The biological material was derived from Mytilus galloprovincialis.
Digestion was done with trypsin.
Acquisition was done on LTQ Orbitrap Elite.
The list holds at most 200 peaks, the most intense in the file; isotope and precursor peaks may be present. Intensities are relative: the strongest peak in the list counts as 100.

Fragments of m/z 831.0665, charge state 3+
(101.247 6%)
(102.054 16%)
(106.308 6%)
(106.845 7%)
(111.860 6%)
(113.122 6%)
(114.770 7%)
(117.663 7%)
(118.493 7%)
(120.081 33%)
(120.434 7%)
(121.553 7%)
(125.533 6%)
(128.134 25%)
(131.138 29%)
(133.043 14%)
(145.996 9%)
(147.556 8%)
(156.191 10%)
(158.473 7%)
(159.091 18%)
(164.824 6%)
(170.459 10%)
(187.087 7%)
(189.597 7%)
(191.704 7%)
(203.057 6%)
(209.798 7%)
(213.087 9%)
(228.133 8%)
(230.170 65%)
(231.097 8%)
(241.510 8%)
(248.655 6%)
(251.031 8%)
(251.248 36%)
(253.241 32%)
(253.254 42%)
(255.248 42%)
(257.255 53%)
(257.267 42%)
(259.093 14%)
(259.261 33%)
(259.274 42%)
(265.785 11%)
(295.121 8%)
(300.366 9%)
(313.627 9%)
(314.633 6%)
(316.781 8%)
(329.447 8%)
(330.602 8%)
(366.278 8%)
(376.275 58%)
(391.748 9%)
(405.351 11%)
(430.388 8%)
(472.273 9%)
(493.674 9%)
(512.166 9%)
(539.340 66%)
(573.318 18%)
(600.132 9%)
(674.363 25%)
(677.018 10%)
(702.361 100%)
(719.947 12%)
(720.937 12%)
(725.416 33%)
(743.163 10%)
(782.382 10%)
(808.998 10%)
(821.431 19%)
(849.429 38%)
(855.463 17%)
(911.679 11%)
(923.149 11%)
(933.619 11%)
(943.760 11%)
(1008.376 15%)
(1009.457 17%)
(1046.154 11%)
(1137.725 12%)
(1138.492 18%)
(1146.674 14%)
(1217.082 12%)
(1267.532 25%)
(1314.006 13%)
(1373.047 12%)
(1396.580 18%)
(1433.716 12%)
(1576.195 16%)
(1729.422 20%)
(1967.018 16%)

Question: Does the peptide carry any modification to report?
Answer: Yes, it carries a TMT 6/10/11-plex tag on the N-terminus, carbamidomethylation on C6 and a TMT 6/10/11-plex tag on K15.

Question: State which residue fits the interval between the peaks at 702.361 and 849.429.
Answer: The two peaks differ by 147.068; this matches phenylalanine (F), residue mass 147.068.

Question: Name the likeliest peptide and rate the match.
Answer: [TMT6plex]-QNTEFC[Carbamidomethyl]EEELQEWYK[TMT6plex] (99%)

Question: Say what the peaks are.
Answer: 102.05 E immonium, 120.08 F immonium, 128.13 reporter ion, 131.14 reporter ion, 133.04 C(cam) immonium, 159.09 W immonium, 230.17 tag ion, 376.28 y1+, 472.27 b2+, 539.34 y2+, 573.32 b3+, 674.36 a4+, 702.36 b4+, 725.42 y3+, 821.43 a5+, 849.43 b5+, 1009.46 b6+, 1138.49 b7+, 1267.53 b8+, 1396.58 b9+